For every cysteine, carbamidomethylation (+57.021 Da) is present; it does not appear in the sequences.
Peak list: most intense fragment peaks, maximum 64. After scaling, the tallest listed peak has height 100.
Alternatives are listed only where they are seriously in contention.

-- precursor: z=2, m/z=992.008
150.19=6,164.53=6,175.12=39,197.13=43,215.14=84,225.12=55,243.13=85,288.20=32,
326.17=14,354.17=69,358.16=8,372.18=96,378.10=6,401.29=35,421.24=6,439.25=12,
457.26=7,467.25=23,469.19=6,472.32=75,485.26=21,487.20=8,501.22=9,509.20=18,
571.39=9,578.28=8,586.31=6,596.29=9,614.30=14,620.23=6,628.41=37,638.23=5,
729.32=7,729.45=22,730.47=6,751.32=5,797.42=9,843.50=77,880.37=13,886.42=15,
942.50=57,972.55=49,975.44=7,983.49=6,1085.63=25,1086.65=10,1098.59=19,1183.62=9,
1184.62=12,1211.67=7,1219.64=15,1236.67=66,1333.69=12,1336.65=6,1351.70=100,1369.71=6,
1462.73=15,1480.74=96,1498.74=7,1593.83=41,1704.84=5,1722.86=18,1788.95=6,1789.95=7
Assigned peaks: 1351.70 -> y12-H2O; 1480.74 -> y13-H2O; 372.18 -> b3; 243.13 -> b2; 215.14 -> a2; 354.17 -> b3-H2O; 1236.67 -> y11-H2O; 225.12 -> b2-H2O; 1593.83 -> y14-H2O; 175.12 -> y1; 401.29 -> y3; 288.20 -> y2; 467.25 -> b4-H2O; 485.26 -> b4; 1722.86 -> y15-H2O; 614.30 -> b5; 797.42 -> y14-H2O 2+; 596.29 -> b5-H2O; 487.20 -> int ELED; 358.16 -> int LED; 457.26 -> a4; 1498.74 -> y13; 586.31 -> a5; 983.49 -> precursor-NH3 2+; 1369.71 -> y12; 421.24 -> y8-H2O 2+
Candidates, best first: {"EIELEDH[+15.9949]IENTGVSLIR": "65%"}

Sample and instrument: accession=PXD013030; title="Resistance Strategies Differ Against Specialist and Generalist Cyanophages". Sample details: organism: Synechococcus; treatment: cyanophage infection. Digestion of the proteins employed trypsin. Measured on Q Exactive (HCD).